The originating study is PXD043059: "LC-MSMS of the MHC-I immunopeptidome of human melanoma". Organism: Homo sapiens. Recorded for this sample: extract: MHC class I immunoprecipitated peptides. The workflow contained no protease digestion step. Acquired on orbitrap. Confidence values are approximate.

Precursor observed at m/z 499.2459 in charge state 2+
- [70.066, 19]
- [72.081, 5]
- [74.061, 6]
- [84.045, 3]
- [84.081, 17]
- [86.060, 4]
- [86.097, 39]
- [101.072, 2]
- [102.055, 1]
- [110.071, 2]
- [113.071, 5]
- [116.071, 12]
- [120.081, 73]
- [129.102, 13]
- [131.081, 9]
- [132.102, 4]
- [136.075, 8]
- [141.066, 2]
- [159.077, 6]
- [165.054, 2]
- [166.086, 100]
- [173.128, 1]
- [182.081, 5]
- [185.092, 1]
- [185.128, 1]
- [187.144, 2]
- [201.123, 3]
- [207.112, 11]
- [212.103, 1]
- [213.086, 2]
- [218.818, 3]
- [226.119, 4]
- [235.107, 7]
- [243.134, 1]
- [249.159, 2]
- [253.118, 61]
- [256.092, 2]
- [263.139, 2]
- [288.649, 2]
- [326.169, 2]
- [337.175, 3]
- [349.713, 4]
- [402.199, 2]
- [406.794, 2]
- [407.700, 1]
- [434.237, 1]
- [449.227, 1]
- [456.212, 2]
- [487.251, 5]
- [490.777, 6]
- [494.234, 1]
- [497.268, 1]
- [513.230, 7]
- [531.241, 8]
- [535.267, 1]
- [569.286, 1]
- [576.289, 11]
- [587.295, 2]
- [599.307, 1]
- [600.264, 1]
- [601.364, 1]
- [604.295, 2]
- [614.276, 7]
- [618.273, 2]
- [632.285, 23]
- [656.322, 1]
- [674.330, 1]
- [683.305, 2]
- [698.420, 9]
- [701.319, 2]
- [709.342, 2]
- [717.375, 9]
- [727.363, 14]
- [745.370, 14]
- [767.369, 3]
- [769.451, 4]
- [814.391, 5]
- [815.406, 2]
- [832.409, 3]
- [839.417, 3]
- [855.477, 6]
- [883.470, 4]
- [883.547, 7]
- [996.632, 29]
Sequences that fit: {"GTDKETLSF": "confident, 99%"}
Chemical formula: C43H68N10O17; Theoretical neutral mass: 996.4764 Da; Precursor error: +0.9 ppm; Explained intensity: 64%; Organism: Homo sapiens; Measured neutral mass: 996.477 Da; Order not shown by the fragments: G1-T2, D3-K4
Ions assigned: 166.086: y1; 120.081: imm F; 253.118: y2; 86.097: imm L/I; 632.285: b6; 84.081: imm K-17; 745.370: b7; 727.363: b7-18; 131.081: a2; 717.375: a7; 531.241: b5; 235.107: y2-18; 513.230: b5-18; 614.276: b6-18; 159.077: b2; 74.061: imm T; 814.391: b8-18; 201.123: LS internal; 839.417: y7; 832.409: b8; 84.045: imm E-18; 604.295: a6; 256.092: b3-18; 402.199: b4; 141.066: b2-18; 407.700: b8-18^2+; 102.055: imm E; 173.128: LS-28 internal